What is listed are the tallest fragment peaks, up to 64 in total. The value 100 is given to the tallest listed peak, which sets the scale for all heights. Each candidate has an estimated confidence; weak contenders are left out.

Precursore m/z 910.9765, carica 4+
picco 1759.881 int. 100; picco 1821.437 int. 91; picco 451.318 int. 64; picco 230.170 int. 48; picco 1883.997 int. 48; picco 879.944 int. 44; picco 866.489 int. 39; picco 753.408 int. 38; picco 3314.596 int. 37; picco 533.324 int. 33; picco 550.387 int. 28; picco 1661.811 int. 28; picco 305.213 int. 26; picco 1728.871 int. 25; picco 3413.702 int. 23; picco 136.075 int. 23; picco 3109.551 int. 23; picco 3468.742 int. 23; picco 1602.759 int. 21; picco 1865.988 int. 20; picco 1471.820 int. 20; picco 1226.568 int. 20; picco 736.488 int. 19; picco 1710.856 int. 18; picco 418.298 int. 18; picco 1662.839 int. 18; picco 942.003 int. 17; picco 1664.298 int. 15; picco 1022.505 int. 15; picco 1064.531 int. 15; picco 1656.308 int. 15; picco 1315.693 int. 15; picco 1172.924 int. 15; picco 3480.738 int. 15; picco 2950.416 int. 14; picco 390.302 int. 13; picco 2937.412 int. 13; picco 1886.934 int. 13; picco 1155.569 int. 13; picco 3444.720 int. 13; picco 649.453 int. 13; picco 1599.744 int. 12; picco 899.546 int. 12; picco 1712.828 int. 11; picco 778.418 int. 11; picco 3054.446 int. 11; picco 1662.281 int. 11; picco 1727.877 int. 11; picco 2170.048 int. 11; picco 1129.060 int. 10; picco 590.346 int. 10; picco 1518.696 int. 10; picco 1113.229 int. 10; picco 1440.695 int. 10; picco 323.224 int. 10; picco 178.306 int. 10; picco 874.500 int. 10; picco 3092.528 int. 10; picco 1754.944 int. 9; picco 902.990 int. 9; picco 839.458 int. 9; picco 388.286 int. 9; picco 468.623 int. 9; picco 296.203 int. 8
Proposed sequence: [TMTpro]-IDGYIISYREEDQPADRWTEYSVVK[TMTpro], 99%
Chemical formula: C152[13C]14H252N36[15N]4O51
Calculated monoisotopic mass: 3639.8706 Da
Share of listed intensity explained: 35%
Bonds covered: 13 of 24
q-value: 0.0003
Source protein: Titin (Ttn, A2ASS6)
Precursor neutral mass: 3639.877 Da
Interpreted peaks:
ion	m/z
y1	451.318
y2	550.387
y3	649.453
y4	736.488
y5	899.546
y9	1471.820
y12	1754.944
y13 2+	942.003
b1	418.298
b2	533.324
b3	590.346
b4	753.408
b5	866.489
b12 2+	879.944
b13	1886.934
b16	2170.048
y13-NH3	1865.988
a1	390.302
Y immonium	136.075
cleaved tag	305.213

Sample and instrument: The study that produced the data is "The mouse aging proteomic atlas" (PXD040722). This one is from Mus musculus. Experimental condition: strain: C57BL/6J; genotype: wild type; mixed in run: ages 6, 15, 24 and 30 months. Digestion enzyme: trypsin. The measurements were made on Orbitrap Fusion Lumos.